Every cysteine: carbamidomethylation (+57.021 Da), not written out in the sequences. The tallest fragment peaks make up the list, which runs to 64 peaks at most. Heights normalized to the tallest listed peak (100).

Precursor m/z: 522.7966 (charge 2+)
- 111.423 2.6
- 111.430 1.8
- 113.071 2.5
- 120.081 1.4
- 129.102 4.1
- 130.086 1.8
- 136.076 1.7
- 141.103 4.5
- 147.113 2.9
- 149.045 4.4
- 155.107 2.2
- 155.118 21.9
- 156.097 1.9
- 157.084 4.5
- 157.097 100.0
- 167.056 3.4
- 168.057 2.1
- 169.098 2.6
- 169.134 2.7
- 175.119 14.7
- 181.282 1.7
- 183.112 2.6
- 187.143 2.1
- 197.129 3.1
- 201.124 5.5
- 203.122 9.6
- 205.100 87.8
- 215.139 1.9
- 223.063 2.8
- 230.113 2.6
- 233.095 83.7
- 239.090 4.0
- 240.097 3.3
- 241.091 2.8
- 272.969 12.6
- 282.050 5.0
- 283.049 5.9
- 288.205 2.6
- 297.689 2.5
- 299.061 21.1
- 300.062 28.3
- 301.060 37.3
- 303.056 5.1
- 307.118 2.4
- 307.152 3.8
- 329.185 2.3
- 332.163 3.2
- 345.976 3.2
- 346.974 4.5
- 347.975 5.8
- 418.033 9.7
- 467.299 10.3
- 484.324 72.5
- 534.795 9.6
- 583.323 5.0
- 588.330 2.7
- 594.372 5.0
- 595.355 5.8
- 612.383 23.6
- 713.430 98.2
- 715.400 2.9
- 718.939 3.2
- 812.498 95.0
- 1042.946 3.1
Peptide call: TMVTQPVLR (99%)
Elemental formula: C45H81N13O13S
Protein match: Pogo transposable element with ZNF domain (POGZ, Q7Z3K3)
Residues: 119-127
Fragment annotation:
- 111.423 2.6 unassigned
- 111.430 1.8 unassigned
- 113.071 2.5 unassigned
- 120.081 1.4 unassigned
- 129.102 4.1 unassigned
- 130.086 1.8 unassigned
- 136.076 1.7 unassigned
- 141.103 4.5 unassigned
- 147.113 2.9 unassigned
- 149.045 4.4 unassigned
- 155.107 2.2 unassigned
- 155.118 21.9 unassigned
- 156.097 1.9 unassigned
- 157.084 4.5 unassigned
- 157.097 100.0 unassigned
- 167.056 3.4 unassigned
- 168.057 2.1 unassigned
- 169.098 2.6 unassigned
- 169.134 2.7 int(PV-CO)
- 175.119 14.7 y(1)
- 181.282 1.7 unassigned
- 183.112 2.6 int(VT-H2O)
- 187.143 2.1 unassigned
- 197.129 3.1 int(PV)
- 201.124 5.5 int(VT)
- 203.122 9.6 unassigned
- 205.100 87.8 a(2)
- 215.139 1.9 unassigned
- 223.063 2.8 unassigned
- 230.113 2.6 int(TQ)
- 233.095 83.7 b(2)
- 239.090 4.0 unassigned
- 240.097 3.3 unassigned
- 241.091 2.8 unassigned
- 272.969 12.6 unassigned
- 282.050 5.0 unassigned
- 283.049 5.9 unassigned
- 288.205 2.6 y(2)
- 297.689 2.5 unassigned
- 299.061 21.1 unassigned
- 300.062 28.3 unassigned
- 301.060 37.3 unassigned
- 303.056 5.1 unassigned
- 307.118 2.4 unassigned
- 307.152 3.8 unassigned
- 329.185 2.3 unassigned
- 332.163 3.2 b(3)
- 345.976 3.2 unassigned
- 346.974 4.5 unassigned
- 347.975 5.8 unassigned
- 418.033 9.7 unassigned
- 467.299 10.3 y(4)-NH3
- 484.324 72.5 y(4)
- 534.795 9.6 unassigned
- 583.323 5.0 unassigned
- 588.330 2.7 unassigned
- 594.372 5.0 unassigned
- 595.355 5.8 y(5)-NH3
- 612.383 23.6 y(5)
- 713.430 98.2 y(6)
- 715.400 2.9 unassigned
- 718.939 3.2 unassigned
- 812.498 95.0 y(7)
- 1042.946 3.1 unassigned

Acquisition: Species of origin: Homo sapiens. Frag. method: HCD.